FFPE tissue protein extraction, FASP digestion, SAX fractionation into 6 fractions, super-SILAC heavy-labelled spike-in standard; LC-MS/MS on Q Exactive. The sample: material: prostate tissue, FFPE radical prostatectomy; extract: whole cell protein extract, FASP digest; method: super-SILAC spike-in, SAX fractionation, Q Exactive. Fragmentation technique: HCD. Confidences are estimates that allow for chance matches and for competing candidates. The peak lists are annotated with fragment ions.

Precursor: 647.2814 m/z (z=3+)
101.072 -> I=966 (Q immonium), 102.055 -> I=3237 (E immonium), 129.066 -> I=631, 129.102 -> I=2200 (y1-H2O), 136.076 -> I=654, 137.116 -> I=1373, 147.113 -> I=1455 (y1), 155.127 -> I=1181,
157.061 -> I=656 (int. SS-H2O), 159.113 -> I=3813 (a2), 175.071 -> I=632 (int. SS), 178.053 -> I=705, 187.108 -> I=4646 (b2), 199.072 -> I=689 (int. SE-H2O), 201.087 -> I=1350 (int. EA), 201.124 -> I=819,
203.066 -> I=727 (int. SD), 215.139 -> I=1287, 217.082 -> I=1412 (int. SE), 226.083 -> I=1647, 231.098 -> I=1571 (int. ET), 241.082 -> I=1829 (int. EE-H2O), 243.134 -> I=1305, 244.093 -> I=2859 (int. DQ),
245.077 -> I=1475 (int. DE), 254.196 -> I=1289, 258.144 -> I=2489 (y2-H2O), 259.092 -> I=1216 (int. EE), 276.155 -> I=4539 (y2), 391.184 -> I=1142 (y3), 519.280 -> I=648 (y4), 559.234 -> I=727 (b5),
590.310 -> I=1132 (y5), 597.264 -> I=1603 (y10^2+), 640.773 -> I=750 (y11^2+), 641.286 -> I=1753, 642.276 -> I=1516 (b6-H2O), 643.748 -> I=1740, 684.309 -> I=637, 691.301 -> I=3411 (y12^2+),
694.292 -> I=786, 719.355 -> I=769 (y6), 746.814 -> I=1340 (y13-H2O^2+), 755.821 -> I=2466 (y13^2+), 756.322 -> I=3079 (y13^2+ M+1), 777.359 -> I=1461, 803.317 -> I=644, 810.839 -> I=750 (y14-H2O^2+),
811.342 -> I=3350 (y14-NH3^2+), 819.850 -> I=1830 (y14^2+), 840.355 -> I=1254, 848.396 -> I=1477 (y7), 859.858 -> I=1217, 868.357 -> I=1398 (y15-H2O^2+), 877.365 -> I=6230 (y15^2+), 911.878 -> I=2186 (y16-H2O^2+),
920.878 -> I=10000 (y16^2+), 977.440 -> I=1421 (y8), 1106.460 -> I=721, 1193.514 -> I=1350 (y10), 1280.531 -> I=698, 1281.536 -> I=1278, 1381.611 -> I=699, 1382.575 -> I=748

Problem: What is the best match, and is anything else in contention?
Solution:
#1 VSDQETSSEEEEAKDEK 0.99

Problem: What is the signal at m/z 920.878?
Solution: The signal at m/z 920.878 corresponds to y16^2+, namely the last 16 residues (SDQETSSEEEEAKDEK), charge 2+.